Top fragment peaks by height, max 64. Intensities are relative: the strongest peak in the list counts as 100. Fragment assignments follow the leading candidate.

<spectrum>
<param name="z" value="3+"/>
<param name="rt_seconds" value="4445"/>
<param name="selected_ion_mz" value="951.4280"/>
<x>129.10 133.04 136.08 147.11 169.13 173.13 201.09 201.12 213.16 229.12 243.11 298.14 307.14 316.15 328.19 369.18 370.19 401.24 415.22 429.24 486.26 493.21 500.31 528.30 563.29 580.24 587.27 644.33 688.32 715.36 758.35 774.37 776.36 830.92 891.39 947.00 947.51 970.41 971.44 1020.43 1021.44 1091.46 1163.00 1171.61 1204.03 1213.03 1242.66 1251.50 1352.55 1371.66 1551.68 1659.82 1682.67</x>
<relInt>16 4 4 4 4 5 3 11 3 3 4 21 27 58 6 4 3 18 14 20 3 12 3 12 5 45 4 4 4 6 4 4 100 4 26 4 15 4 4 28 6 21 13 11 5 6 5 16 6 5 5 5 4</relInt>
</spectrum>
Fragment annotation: 129.10: y1-H2O, 133.04: immonium C(cam), 147.11: y1, 173.13: a2, 201.09: int AE, 201.12: b2, 213.16: int LV, 229.12: int DL, 298.14: b3-H2O, 307.14: y2, 316.15: b3, 328.19: int DLV, 401.24: a4, 415.22: int SDLV, 429.24: b4, 493.21: y4, 500.31: a5, 528.30: b5, 580.24: y5, 758.35: y7-H2O, 776.36: y7, 891.39: y8, 1020.43: y9, 1091.46: y10, 1163.00: y21++, 1171.61: b11, 1204.03: y22-NH3++, 1242.66: b12, 1251.50: y11, 1352.55: y12
Top candidate: LSDLVAESVKEAEETC[Carbamidomethyl]AEDPVSGEC[Carbamidomethyl]K
Certainty: 0.99
Monoisotopic mass: 2851.2739 Da | Bonds covered: 16 of 25 | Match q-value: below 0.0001 | Source protein: CP12 domain-containing protein (LOC101267611, A0A3Q7GNU4) | Protein's organism: Solanum lycopersicum | Observed mass: 2851.262 Da

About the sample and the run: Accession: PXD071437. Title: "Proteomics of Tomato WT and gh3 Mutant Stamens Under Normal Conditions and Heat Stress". The origin of the sample is Solanum lycopersicum. Proteins were cut into peptides with trypsin. The experiment used Q Exactive as its mass spectrometer.